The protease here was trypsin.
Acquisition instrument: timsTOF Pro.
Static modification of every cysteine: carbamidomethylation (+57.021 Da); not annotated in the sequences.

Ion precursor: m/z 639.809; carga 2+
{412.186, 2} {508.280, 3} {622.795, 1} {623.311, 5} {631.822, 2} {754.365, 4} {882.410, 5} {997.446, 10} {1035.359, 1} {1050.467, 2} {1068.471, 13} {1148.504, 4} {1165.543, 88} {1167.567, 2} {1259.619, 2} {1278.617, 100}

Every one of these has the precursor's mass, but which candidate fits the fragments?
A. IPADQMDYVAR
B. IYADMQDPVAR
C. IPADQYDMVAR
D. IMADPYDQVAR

A

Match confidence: high, 99%
Annotated peaks: 508.280 = y4; 623.311 = y5; 754.365 = y6; 882.410 = y7; 997.446 = y8; 1068.471 = y9; 1165.543 = y10; 1050.467 = y9-H2O; 1148.504 = y10-NH3; 1278.617 = p